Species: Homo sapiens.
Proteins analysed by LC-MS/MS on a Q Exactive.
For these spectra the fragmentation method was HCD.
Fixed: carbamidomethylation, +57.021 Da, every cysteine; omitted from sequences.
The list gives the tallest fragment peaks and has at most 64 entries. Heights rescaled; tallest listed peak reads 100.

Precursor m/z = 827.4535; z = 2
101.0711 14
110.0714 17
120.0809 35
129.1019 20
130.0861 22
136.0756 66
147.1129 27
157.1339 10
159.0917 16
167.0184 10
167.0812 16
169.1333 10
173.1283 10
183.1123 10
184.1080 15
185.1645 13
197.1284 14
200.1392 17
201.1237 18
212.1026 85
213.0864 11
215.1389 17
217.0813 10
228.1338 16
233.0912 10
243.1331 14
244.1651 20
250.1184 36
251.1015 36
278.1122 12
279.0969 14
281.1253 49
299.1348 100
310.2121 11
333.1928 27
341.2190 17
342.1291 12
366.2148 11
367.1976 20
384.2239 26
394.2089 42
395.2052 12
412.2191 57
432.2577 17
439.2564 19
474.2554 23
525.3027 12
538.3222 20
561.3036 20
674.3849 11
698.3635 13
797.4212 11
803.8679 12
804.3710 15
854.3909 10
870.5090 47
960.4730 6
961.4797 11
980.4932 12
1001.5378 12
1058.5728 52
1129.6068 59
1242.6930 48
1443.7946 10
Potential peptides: {"PNSIIAGMPVLEVWK": 0.99}
Calculated monoisotopic mass: 1652.8960 Da
Precursor mass error: -2.1 ppm
Cleavages seen: 11 of 14
From protein: NAD(P) transhydrogenase, mitochondrial (NNT, Q13423)
Location: 1020-1034
Taxon: Homo sapiens
Precursor neutral mass: 1652.892 Da
Residues whose order the peaks leave open: P1-N2, G7-M8, P9-V10
Peaks accounted for: 129.1019 y1-H2O, 130.0861 y1-NH3, 147.1129 y1, 159.0917 immonium W, 169.1333 internal-PV-CO, 173.1283 internal-SI-CO, 183.1123 internal-SI-H2O, 184.1080 a2, 197.1284 internal-PV, 201.1237 internal-SI, 212.1026 b2, 215.1389 internal-LE-CO, 243.1331 internal-LE, 281.1253 b3-H2O, 299.1348 b3, 310.2121 internal-PVL, 333.1928 y2, 384.2239 a4, 394.2089 b4-H2O, 412.2191 b4, 432.2577 y3, 439.2564 internal-PVLE, 525.3027 b5, 538.3222 internal-PVLEV, 561.3036 y4, 674.3849 y5, 870.5090 y7, 1058.5728 y9, 1129.6068 y10, 1242.6930 y11